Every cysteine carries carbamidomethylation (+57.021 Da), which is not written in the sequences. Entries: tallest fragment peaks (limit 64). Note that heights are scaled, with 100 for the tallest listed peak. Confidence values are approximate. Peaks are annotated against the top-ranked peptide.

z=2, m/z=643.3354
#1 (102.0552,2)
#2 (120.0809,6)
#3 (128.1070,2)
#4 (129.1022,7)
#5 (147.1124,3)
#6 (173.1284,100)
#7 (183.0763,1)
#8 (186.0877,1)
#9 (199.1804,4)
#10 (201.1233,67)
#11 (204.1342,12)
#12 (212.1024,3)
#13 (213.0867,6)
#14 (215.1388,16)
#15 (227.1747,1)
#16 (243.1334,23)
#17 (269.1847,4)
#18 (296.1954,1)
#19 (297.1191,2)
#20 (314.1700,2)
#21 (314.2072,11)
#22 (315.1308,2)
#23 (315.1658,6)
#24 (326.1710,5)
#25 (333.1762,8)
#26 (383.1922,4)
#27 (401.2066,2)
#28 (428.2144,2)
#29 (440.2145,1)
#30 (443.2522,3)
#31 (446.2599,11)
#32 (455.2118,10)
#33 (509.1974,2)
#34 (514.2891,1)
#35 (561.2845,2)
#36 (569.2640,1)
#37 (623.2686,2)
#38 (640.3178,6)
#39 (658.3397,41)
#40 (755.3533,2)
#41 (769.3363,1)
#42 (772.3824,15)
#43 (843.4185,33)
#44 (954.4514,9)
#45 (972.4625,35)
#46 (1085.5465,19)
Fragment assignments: 147.11 = y1 +K; 204.13 = y2 +G; 333.18 = y3 +E; 446.26 = y4 +L; 561.28 = y5 +D; 658.34 = y6 +P; 772.38 = y7 +N; 843.42 = y8 +A; 972.46 = y9 +E; 1085.55 = y10 +I; 201.12 = b2 +SL; 314.21 = b3 +I; 443.25 = b4 +E; 514.29 = b5 +A; 129.10 = y1-18; 315.17 = y3-18; 755.35 = y7-17; 954.45 = y9-18; 296.20 = b3-18; 173.13 = a2; 186.09 = internal-AN; 199.18 = internal-LI-28; 212.10 = internal-NP; 213.09 = internal-PD; 215.14 = internal-IE-28; 227.17 = internal-LI; 243.13 = internal-IE; 297.12 = internal-EAN-18; 314.17 = internal-IEA; 315.13 = internal-EAN; 326.17 = internal-PDL; 428.21 = internal-IEAN; 440.21 = internal-NPDL; 455.21 = internal-PDLE; 102.06 = E immonium
Matches:
#1 SLIEANPDLEGK: very high
Monoisotopic mass: 1284.6561 Da
Mass error: +0.1 ppm
Intensity explained: 94%
Neutral mass: 1284.656 Da
Order taken from the database: S1-L2

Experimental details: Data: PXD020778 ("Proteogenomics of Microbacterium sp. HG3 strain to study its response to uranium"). Taxonomy: Microbacterium sp. Conditions of this sample: strain: HG3. Protein digestion was performed with trypsin. Source instrument: Q Exactive HF.